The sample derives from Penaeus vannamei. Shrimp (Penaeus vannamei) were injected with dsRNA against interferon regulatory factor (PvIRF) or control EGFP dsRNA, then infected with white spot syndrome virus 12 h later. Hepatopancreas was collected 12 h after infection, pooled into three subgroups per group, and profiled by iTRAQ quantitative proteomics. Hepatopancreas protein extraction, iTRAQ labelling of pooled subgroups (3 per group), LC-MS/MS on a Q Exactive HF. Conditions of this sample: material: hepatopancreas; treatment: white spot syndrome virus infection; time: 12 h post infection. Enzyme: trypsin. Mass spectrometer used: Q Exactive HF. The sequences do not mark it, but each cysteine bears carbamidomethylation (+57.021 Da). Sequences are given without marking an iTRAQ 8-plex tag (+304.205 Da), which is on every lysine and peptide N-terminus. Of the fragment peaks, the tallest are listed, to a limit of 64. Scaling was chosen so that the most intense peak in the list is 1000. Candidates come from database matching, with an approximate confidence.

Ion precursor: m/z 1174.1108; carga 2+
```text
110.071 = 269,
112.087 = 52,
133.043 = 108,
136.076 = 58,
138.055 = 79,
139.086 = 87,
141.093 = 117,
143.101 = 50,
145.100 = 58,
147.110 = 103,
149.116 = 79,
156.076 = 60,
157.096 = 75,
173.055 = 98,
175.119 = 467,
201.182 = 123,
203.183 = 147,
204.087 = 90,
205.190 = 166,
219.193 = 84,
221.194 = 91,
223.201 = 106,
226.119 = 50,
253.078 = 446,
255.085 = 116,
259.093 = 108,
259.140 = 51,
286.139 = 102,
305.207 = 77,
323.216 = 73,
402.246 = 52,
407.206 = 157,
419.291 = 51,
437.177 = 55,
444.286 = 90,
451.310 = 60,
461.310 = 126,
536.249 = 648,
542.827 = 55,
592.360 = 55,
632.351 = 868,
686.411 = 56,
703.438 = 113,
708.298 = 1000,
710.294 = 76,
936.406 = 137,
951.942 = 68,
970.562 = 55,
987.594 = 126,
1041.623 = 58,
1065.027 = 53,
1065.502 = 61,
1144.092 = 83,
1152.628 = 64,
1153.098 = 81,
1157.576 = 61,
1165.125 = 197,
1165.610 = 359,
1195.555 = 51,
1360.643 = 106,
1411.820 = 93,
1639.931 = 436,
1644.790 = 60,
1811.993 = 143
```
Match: RIEVANPVVELDGDEMTR
ID confidence: 90%
Could also be: none
Chemical formula: C92[13C]7H167N28[15N]O34S; Calculated monoisotopic mass: 2346.2156 Da; Source protein: Isocitrate dehydrogenase [NADP] (C7M84_023456, A0A3R7SZS6); Position in protein: 38-55; Organism: Penaeus vannamei; Measured neutral mass: 2346.207 Da
Labelled peaks: y1 175.119, y3 407.206, y4 536.249, y6 708.298, y8 936.406, y12 1360.643, y15 1644.790, b1 461.310, b3 703.438, b6 987.594, b10 1411.820, b12 1639.931, b14 1811.993, y2-NH3 259.140, b3-NH3 686.411, b6-NH3 970.562, p-NH3++ 1165.610, int DG 173.055, int LDG 286.139, imm. R-NH3 112.087